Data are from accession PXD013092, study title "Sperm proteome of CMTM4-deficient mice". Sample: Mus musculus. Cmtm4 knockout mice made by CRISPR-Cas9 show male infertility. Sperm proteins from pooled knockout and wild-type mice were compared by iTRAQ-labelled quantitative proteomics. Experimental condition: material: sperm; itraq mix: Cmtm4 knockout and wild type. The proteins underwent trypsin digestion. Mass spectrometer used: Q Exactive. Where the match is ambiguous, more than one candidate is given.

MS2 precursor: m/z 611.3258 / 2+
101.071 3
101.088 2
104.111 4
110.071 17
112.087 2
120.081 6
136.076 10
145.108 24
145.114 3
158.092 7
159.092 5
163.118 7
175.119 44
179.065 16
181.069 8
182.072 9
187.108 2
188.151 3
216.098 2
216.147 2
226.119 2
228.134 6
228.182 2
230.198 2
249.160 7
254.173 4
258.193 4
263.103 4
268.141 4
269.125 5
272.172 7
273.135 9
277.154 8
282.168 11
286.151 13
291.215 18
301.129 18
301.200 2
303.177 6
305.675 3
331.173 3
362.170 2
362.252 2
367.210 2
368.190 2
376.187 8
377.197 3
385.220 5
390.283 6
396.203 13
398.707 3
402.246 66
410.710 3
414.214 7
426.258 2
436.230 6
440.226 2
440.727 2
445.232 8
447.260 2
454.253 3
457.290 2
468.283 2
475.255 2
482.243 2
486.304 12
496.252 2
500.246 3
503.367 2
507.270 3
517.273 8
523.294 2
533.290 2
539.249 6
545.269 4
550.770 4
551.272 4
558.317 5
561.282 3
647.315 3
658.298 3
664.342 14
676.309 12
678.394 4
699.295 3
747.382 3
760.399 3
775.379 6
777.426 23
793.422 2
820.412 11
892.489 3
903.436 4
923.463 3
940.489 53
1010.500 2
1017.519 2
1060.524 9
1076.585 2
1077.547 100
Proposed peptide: [iTRAQ4plex]-HYLFDVQR (0.99)
Calculated monoisotopic mass: 1220.6424 Da; Bonds covered: 7 of 7; Source protein: ATP synthase peripheral stalk subunit b, mitochondrial (Atp5pb, Q9CQQ7); Residues: 164-171; Species: Mus musculus; Neutral mass: 1220.637 Da
Explained peaks: 101.071 Q immonium; 110.071 H immonium; 112.087 R-NH3 immonium; 120.081 F immonium; 136.076 Y immonium; 145.108 cleaved tag; 158.092 y1-NH3+; 175.119 y1+; 228.134 VQ internal; 249.160 YL-CO internal; 254.173 a1+; 263.103 FD internal; 277.154 YL internal; 282.168 b1+; 286.151 y2-NH3+; 303.177 y2+; 362.170 FDV internal; 376.187 LFD internal; 385.220 y3-NH3+; 402.246 y3+; 410.710 b5++; 445.232 b2+; 475.255 LFDV internal; 500.246 y4-NH3+; 517.273 y4+; 539.249 YLFD internal; 558.317 b3+; 647.315 y5-NH3+; 664.342 y5+; 760.399 y6-NH3+; 777.426 y6+; 820.412 b5+; 923.463 y7-NH3+; 940.489 y7+